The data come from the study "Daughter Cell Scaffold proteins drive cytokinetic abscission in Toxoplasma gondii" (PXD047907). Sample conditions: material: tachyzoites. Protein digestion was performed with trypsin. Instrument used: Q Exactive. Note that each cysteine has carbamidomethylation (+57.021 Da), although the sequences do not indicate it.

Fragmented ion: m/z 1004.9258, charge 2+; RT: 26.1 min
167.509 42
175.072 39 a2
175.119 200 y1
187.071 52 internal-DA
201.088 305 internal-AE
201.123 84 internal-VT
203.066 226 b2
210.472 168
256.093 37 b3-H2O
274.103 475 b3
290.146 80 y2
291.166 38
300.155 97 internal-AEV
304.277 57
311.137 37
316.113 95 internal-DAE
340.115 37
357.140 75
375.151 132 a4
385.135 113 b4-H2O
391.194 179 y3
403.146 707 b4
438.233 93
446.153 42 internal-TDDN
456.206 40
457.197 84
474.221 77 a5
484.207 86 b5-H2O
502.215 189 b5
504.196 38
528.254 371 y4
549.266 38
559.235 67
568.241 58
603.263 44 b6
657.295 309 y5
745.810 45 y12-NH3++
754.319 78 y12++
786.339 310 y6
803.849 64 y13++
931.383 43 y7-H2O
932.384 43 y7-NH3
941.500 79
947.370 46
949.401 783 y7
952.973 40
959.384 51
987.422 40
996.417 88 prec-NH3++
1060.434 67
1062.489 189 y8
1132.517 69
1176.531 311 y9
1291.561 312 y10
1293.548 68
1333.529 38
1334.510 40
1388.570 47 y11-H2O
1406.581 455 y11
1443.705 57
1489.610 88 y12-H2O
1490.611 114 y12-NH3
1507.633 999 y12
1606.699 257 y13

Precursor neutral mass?
2007.837 Da, from (m/z − 1.00728) × 2.

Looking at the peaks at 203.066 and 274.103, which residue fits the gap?
The gap equals 71.037 and corresponds to alanine (A), which has a residue mass of 71.037.

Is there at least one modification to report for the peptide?
No reportable modification.

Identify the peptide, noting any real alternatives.
  SDAEVTDDNIYEEHTDR [0.99]

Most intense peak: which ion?
The peak at m/z 1507.633 is assigned to y12, which represents the last 12 residues (TDDNIYEEHTDR), charge 1+.

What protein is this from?
Dense granule protein 7 (GRA7, O00933), residues 107 to 123.